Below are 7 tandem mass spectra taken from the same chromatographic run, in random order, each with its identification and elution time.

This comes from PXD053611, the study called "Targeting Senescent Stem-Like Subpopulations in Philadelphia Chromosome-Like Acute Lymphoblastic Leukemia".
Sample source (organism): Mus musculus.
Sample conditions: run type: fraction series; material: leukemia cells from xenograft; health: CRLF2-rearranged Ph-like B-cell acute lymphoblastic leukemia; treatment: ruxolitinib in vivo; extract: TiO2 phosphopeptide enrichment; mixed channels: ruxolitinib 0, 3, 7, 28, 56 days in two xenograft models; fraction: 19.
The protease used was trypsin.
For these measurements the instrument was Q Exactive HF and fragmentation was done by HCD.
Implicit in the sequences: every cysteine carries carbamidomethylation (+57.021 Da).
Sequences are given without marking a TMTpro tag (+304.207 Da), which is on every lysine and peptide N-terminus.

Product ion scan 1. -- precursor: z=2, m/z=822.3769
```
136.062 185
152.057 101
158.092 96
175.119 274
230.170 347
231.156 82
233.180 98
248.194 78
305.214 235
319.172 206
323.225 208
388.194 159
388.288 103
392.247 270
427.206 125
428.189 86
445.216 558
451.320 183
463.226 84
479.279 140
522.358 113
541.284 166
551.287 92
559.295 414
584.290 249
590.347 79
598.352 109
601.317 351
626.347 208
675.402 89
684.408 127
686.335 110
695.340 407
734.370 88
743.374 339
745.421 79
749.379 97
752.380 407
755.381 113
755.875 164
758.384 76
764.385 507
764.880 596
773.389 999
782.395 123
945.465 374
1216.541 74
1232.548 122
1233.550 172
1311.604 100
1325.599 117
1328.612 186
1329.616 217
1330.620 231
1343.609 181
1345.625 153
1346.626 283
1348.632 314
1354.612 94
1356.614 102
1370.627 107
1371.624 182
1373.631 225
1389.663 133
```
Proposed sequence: SSFFGDRGS[Phospho]GSR
Confidence in the match: 85%
Competing matches: SSFFGDRGSGS[Phospho]R (10%)
The site of the modification is ambiguous.
Ion assignments (top candidate): 773.389: prec-H3PO4^2, 445.216: y5-H3PO4, 945.465: b6, 601.317: y6-H3PO4, 175.119: y1, 392.247: b1, 305.214: cleaved tag, 626.347: b3, 319.172: y3, 388.194: y4-H3PO4, 479.279: b2, 686.335: b11-H3PO4^2, 598.352: a3, 158.092: y1-NH3, 551.287: b7^2
Retention time: 40.6 min

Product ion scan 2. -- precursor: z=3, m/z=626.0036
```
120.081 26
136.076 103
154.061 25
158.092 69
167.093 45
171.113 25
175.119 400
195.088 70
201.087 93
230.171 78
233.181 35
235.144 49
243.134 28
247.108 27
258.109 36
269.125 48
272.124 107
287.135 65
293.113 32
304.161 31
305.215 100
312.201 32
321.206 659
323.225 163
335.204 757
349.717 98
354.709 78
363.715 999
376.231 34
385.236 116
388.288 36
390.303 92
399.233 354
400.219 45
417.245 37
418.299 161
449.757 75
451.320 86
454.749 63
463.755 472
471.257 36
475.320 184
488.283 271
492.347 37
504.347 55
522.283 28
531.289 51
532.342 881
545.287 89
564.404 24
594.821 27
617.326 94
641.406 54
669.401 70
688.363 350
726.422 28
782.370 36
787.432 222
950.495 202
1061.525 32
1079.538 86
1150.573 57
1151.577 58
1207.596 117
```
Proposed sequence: IGGHGAEYVAEALER
Confidence in the match: 99%
Ion assignments: 363.715: b5^2, 532.342: b3, 335.204: b4^2, 463.755: b7^2, 175.119: y1, 399.233: b6^2, 688.363: y6, 488.283: y4, 787.432: y7, 950.495: y8, 475.320: b2, 418.299: b1, 1207.596: y11, 272.124: internal-AEA, 136.076: immonium Y, 305.215: cleaved tag, 617.326: y5, 201.087: internal-AE, 390.303: a1, 545.287: b8^2, 1079.538: y9, 354.709: b5-H2O^2, 195.088: internal-GH, 669.401: b4, 158.092: y1-NH3, 287.135: y2-NH3, 454.749: b7-H2O^2, 1151.577: y10 iso1, 1150.573: y10, 504.347: a3, 641.406: a4, 167.093: internal-GH-CO, 400.219: y3-NH3, 417.245: y3, 471.257: y4-NH3, 258.109: internal-GAE, 293.113: internal-EY, 1061.525: y9-H2O, 304.161: y2, 243.134: internal-LE, 726.422: b5, 594.821: b9^2, 171.113: internal-VA
Retention time: 96.0 min

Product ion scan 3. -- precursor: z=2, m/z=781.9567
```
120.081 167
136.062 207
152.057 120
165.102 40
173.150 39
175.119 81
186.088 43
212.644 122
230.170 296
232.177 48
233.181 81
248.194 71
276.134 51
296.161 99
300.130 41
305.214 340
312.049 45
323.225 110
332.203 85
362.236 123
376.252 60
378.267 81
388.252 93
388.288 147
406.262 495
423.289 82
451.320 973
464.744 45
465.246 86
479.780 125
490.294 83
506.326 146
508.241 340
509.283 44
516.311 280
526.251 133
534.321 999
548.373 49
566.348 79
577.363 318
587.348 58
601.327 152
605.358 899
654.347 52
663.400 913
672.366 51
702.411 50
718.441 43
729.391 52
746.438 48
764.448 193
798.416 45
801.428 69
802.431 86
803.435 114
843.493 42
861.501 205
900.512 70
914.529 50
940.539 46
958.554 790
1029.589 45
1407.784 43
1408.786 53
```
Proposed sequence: TQAPPTPDK
Confidence in the match: 99%
Ion assignments: 534.321: b2, 451.320: y1, 663.400: y3, 605.358: b3, 958.554: y6, 406.262: b1, 305.214: cleaved tag, 508.241: internal-PPTPD, 577.363: a3, 516.311: b2-H2O, 861.501: y5, 764.448: y4, 506.326: a2, 479.780: y6^2, 296.161: internal-PPT, 378.267: a1, 566.348: y2, 900.512: b6, 587.348: b3-H2O, 702.411: b4, 746.438: y4-H2O, 940.539: y6-H2O, 1029.589: y7, 843.493: y5-H2O
Retention time: 32.6 min

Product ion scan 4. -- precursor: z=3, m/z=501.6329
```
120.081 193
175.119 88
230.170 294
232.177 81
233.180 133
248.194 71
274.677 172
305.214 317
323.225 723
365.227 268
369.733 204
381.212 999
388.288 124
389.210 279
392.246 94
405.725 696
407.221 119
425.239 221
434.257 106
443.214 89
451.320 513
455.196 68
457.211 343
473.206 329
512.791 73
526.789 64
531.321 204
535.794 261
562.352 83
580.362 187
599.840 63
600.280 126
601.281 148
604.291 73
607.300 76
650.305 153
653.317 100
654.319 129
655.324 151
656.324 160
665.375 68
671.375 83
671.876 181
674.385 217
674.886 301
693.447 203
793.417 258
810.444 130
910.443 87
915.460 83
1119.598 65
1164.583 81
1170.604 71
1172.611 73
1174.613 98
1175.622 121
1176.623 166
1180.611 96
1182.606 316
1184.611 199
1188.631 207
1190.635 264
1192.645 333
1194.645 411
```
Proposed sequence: SRFDLEK
Confidence in the match: 95%
Ion assignments: 405.725: b4^2, 451.320: y1, 305.214: cleaved tag, 793.417: b4-NH3, 531.321: b2-NH3, 693.447: y3, 120.081: immonium F, 580.362: y2, 274.677: b2^2, 810.444: b4, 392.246: b1, 562.352: y2-H2O, 526.789: b6^2
Retention time: 65.8 min

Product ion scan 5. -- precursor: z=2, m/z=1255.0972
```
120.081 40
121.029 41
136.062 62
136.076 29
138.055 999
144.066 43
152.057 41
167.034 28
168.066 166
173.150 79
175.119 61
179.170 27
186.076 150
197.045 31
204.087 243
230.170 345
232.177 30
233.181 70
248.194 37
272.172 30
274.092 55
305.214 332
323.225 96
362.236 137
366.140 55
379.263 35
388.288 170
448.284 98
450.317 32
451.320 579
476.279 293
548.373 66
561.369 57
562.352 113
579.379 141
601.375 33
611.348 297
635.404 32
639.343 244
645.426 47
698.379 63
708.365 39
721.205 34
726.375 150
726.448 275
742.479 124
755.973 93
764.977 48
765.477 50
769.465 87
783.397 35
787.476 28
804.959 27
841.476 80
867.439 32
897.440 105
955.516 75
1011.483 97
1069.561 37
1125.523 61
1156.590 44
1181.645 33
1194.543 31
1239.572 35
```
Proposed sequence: GNYSGNNNNNSNNDFQK
Confidence in the match: 99%
Ion assignments: 451.320: y1, 305.214: cleaved tag, 611.348: a3, 476.279: b2, 726.448: y3, 639.343: b3, 726.375: b4, 579.379: y2, 362.236: b1, 562.352: y2-NH3, 897.440: b6, 448.284: a2, 1011.483: b7, 841.476: y4, 955.516: y5, 698.379: a4, 1125.523: b8, 561.369: y2-H2O, 1156.590: y7, 120.081: immonium F, 708.365: b4-H2O, 1069.561: y6, 783.397: b5, 1239.572: b9, 136.076: immonium Y
Retention time: 32.5 min

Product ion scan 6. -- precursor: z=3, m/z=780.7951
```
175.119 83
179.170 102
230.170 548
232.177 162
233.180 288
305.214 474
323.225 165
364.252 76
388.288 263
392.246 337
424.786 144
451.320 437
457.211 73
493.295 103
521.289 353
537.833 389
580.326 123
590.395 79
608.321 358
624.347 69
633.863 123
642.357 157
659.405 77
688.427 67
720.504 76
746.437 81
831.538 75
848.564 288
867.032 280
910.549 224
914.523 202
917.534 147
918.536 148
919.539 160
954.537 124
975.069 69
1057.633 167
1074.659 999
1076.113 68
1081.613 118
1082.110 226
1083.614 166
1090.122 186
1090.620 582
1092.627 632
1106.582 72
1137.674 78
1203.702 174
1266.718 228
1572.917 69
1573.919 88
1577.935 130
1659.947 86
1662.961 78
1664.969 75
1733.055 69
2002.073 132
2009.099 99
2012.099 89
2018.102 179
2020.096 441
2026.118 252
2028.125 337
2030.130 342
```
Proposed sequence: SESPKEPEQLRK
Confidence in the match: 99%
Ion assignments: 1074.659: y6, 305.214: cleaved tag, 451.320: y1, 537.833: y6^2, 608.321: b3, 521.289: b2, 392.246: b1, 848.564: y4, 867.032: y9^2, 1266.718: b6, 910.549: y10^2, 1203.702: y7, 1057.633: y6-NH3, 424.786: y4^2, 633.863: b6^2, 580.326: a3, 493.295: a2, 746.437: internal-ESPK, 590.395: y2-NH3, 1137.674: b5, 659.405: internal-PKE, 364.252: a1, 720.504: y3, 831.538: y4-NH3, 1733.055: y9, 975.069: y11^2, 624.347: internal-PEQLR
Retention time: 61.3 min

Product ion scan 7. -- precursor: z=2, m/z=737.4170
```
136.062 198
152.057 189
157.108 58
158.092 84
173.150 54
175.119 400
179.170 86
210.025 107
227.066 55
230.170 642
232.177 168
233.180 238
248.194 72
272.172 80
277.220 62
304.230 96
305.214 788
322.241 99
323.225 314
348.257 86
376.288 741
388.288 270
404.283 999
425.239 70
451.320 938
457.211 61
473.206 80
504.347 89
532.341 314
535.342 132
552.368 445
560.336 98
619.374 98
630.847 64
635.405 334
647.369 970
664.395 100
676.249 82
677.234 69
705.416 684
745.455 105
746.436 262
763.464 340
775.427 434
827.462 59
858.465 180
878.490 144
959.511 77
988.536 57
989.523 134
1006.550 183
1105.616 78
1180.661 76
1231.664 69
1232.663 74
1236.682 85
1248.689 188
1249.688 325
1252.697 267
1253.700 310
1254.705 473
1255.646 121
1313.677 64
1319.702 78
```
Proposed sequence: VQDQM[Oxidation]TK
Confidence in the match: 99%
Ion assignments: 404.283: b1, 647.369: b3, 451.320: y1, 305.214: cleaved tag, 376.288: a1, 705.416: prec-CH4SO^2, 552.368: y2, 775.427: b4, 763.464: y4-CH4SO, 635.405: y3-CH4SO, 532.341: b2, 1006.550: y6-CH4SO, 858.465: b5-CH4SO, 878.490: y5-CH4SO, 535.342: y2-NH3, 619.374: a3, 504.347: a2, 959.511: b6-CH4SO, 827.462: y4
Retention time: 23.4 min